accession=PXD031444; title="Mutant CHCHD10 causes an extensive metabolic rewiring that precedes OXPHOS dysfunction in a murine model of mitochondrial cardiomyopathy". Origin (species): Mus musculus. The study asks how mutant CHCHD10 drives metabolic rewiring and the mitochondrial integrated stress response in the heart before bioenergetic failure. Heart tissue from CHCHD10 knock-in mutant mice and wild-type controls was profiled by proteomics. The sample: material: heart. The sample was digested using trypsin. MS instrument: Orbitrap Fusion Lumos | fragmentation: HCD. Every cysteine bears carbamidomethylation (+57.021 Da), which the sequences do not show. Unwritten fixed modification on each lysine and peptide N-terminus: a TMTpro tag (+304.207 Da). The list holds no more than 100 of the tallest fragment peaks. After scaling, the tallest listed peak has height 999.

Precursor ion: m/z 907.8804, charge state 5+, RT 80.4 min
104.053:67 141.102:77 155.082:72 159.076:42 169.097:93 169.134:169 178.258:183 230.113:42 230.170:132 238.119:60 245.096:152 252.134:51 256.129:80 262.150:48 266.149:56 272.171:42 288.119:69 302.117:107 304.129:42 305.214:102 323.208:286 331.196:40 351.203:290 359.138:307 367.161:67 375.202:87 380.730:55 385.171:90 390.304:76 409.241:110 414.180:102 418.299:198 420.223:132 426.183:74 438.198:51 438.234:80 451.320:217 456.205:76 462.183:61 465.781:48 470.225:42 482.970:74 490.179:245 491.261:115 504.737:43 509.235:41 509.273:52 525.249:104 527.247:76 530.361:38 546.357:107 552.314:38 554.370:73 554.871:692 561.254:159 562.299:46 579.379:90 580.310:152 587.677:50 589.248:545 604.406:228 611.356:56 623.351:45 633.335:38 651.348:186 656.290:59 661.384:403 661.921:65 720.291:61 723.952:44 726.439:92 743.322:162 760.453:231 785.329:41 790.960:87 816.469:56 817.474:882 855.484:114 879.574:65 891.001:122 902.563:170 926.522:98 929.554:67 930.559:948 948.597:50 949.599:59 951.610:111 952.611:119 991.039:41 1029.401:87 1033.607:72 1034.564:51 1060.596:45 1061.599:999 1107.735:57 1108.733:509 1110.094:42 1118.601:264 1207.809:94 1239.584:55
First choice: IQDVGLMPMGGM(+15.99)VPGPVSAAAPASEAAEEEDVPKQK, probability 0.55; or IQDVGLMPM(+15.99)GGMVPGPVSAAAPASEAAEEEDVPKQK, probability 0.45
Measured neutral mass: 4534.366 Da
Ions assigned for the leading candidate:
m/z 104.053: M immonium
m/z 141.102: int AP-28
m/z 155.082: int PG
m/z 159.076: int SA
m/z 169.097: int AP
m/z 230.113: int SAA
m/z 238.119: int PAS-18
m/z 252.134: int PGP
m/z 256.129: int PAS
m/z 288.119: int ASE
m/z 305.214: whole tag
m/z 351.203: int VPGP
m/z 385.171: int PASE
m/z 390.304: a_1
m/z 418.299: b_1
m/z 438.234: int PGPVS
m/z 451.320: y_1
m/z 490.179: int PMGGM(+15.99)
m/z 509.273: int PGPVSA
m/z 527.247: int PASEAA
m/z 530.361: int PK
m/z 546.357: b_2
m/z 554.871: y_4^2
m/z 579.379: y_2
m/z 589.248: int PMGGM(+15.99)V
m/z 604.406: y_5^2
m/z 661.384: b_3
m/z 661.921: y_6^2
m/z 726.439: y_7^2
m/z 760.453: b_4
m/z 790.960: y_8^2
m/z 817.474: b_5
m/z 855.484: y_9^2
m/z 891.001: y_10^2
m/z 902.563: a_6
m/z 926.522: y_11^2
m/z 930.559: b_6
m/z 991.039: y_12^2
m/z 1033.607: a_7
m/z 1034.564: y_13^2
m/z 1061.599: b_7
m/z 1108.733: y_4
m/z 1110.094: y_15-17^2
m/z 1118.601: y_15^2
m/z 1207.809: y_5